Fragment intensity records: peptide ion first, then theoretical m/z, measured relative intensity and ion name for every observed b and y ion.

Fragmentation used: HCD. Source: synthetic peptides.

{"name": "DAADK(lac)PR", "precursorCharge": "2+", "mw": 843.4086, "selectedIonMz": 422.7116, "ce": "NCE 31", "peaks": {"658.352": [100, "y5"], "187.071": [82, "b2"], "587.315": [76, "y4"], "472.288": [51, "y3"], "272.172": [43, "y2"], "175.119": [19, "y1"], "329.680": [11, "y5^2"], "258.108": [7, "b3"], "294.161": [4, "y4^2"], "373.135": [2, "b4"], "729.389": [2, "y6"], "365.198": [1, "y6^2"], "670.304": [1, "b6"]}}

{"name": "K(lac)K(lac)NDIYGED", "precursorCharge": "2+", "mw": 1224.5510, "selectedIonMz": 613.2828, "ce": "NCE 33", "peaks": {"630.309": [100, "b4"], "1025.442": [93, "y8"], "743.393": [65, "b5"], "401.239": [39, "b2"], "134.045": [25, "y1"], "515.282": [21, "b3"], "320.109": [13, "y3"], "483.172": [9, "y4"], "263.087": [9, "y2"], "906.457": [5, "b6"]}}

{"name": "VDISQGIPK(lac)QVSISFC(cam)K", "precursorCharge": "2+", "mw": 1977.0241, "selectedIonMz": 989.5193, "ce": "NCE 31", "peaks": {"147.113": [100, "y1"], "600.299": [89, "b6"], "415.219": [73, "b4"], "307.143": [67, "y2"], "215.103": [60, "b2"], "328.187": [49, "b3"], "484.747": [30, "y8^2"], "836.451": [30, "b15^2"], "713.383": [28, "b7"], "654.328": [28, "y5"], "741.360": [27, "y6"], "1435.761": [22, "y12"], "543.277": [18, "b5"], "541.244": [9, "y4"], "825.930": [5, "y14^2"], "619.343": [1, "b11^2"]}}

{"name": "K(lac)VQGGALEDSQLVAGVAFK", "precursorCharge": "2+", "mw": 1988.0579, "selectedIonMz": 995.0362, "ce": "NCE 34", "peaks": {"592.345": [100, "y6"], "300.192": [76, "b2"], "521.308": [61, "y5"], "365.218": [52, "y3"], "691.414": [52, "y7"], "1263.658": [51, "y12"], "428.250": [47, "b3"], "294.181": [46, "y2"], "1134.615": [44, "y11"], "1561.822": [41, "y16"], "1376.742": [37, "y13"], "147.113": [37, "y1"], "1019.588": [35, "y10"], "804.498": [31, "y8"], "1689.881": [14, "y17"], "485.272": [13, "b4"], "1447.779": [13, "y14"], "613.330": [12, "b6"], "970.484": [12, "b9"], "464.287": [11, "y4"], "1504.801": [9, "y15"], "542.293": [8, "b5"], "726.414": [8, "b7"], "932.556": [7, "y9"], "1298.659": [6, "b12"], "1185.575": [6, "b11"], "855.457": [4, "b8"]}}

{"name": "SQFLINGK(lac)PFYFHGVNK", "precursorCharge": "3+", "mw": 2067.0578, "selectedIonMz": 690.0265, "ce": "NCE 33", "peaks": {"1108.557": [100, "y9"], "216.098": [71, "b2"], "363.166": [36, "b3"], "261.156": [19, "y2"], "554.305": [16, "y5"], "417.246": [13, "y4"], "701.373": [12, "y6"], "554.782": [12, "y9^2"], "864.436": [12, "y7"], "476.250": [10, "b4"], "1479.738": [9, "y12"], "1365.695": [8, "y11"], "1011.505": [7, "y8"], "147.113": [6, "y1"], "1308.674": [4, "y10"], "654.840": [3, "y10^2"], "1592.822": [3, "y13"], "683.351": [2, "y11^2"], "589.334": [2, "b5"], "926.991": [2, "y15^2"], "740.373": [2, "y12^2"], "360.224": [2, "y3"], "432.722": [1, "y7^2"], "1367.699": [1, "b11"]}}

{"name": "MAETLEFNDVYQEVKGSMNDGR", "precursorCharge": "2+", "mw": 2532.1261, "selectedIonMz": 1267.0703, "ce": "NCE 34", "peaks": {"736.304": [100, "y7"], "936.413": [63, "b8"], "232.140": [52, "y2"], "175.119": [26, "y1"], "679.283": [25, "y6"], "1669.741": [21, "b14"], "592.251": [20, "y5"], "461.210": [15, "y4"]}}

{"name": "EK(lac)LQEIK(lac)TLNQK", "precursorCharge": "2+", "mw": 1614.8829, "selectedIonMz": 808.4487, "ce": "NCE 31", "peaks": {"330.166": [100, "b2"], "603.346": [70, "y5"], "803.462": [66, "y6"], "389.214": [58, "y3"], "916.546": [48, "y7"], "443.250": [47, "b3"], "1045.589": [46, "y8"], "1286.731": [38, "y10"], "1173.647": [37, "y9"], "502.298": [35, "y4"], "147.113": [19, "y1"], "275.171": [15, "y2"], "700.351": [15, "b5"], "571.309": [13, "b4"], "1013.551": [7, "b7"], "813.435": [6, "b6"], "587.327": [3, "y9^2"], "458.777": [3, "y7^2"], "643.869": [2, "y10^2"], "735.396": [2, "b11^2"], "1114.599": [2, "b8"], "402.235": [2, "y6^2"], "671.367": [1, "b10^2"], "1341.726": [1, "b10"], "557.803": [1, "b8^2"]}}

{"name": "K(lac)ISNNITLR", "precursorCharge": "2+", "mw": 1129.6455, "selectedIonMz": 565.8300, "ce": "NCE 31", "peaks": {"817.453": [100, "y7"], "175.119": [36, "y1"], "314.207": [18, "b2"], "930.537": [11, "y8"], "389.251": [9, "y3"], "401.239": [9, "b3"], "616.378": [9, "y5"], "730.421": [8, "y6"], "502.335": [5, "y4"], "288.203": [3, "y2"], "315.166": [3, "b5^2"], "258.145": [1, "b4^2"], "843.457": [1, "b7"], "629.325": [1, "b5"]}}

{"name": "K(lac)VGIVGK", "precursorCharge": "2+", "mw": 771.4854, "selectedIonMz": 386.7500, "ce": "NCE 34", "peaks": {"204.134": [100, "y2"], "303.203": [71, "y3"], "473.308": [56, "y5"], "147.113": [31, "y1"], "357.213": [28, "b3"], "572.377": [22, "y6"], "300.192": [17, "b2"], "416.287": [5, "y4"], "470.297": [5, "b4"]}}

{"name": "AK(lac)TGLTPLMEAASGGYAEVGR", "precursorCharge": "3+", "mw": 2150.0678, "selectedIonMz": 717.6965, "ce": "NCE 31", "peaks": {"895.427": [100, "y9"], "808.395": [99, "y8"], "966.464": [59, "y10"], "272.160": [57, "b2"], "751.373": [56, "y7"], "854.498": [45, "b8"], "331.209": [42, "y3"], "1037.501": [42, "y11"], "644.361": [41, "b6"], "543.314": [36, "b5"], "373.208": [35, "b3"], "531.289": [33, "y5"], "232.140": [26, "y2"], "371.211": [24, "b7^2"], "694.352": [23, "y6"], "175.119": [23, "y1"], "1166.544": [22, "y12"], "493.273": [21, "b9^2"], "460.251": [20, "y4"], "741.414": [18, "b7"], "427.753": [16, "b8^2"], "430.230": [15, "b4"], "593.313": [13, "b11^2"], "557.794": [10, "b10^2"], "985.539": [8, "b9"], "1114.581": [5, "b10"], "628.831": [5, "b12^2"], "754.364": [5, "y15^2"], "448.217": [5, "y9^2"], "187.108": [4, "b3^2"], "804.888": [4, "y16^2"], "1507.721": [3, "y15"], "404.701": [2, "y8^2"], "846.419": [2, "b17^2"], "1297.584": [2, "y13"], "1410.668": [2, "y14"], "266.148": [1, "y5^2"], "1256.656": [1, "b12"], "1040.523": [1, "y20^2"], "1343.688": [1, "b13"], "988.985": [1, "b20^2"], "519.254": [1, "y11^2"], "583.775": [1, "y12^2"], "1185.618": [1, "b11"], "347.680": [1, "y6^2"], "861.430": [1, "y17^2"], "810.901": [1, "b16^2"]}}

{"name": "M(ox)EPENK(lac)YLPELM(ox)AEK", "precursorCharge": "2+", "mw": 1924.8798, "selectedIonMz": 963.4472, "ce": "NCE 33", "peaks": {"833.407": [100, "y7"], "1109.555": [36, "y9"], "825.408": [19, "y13^2"], "277.085": [16, "b2"], "494.228": [13, "y4"], "607.312": [11, "y5"], "347.193": [10, "y3"], "1423.714": [9, "y11"], "147.113": [8, "y1"], "1309.671": [7, "y10"], "1649.809": [7, "y13"], "617.224": [6, "b5"], "817.340": [6, "b6"], "1093.487": [5, "b8"], "374.138": [5, "b3"], "276.155": [5, "y2"], "980.403": [4, "b7"], "503.181": [3, "b4"], "1552.756": [3, "y12"], "655.339": [2, "y10^2"], "660.295": [1, "b10^2"]}}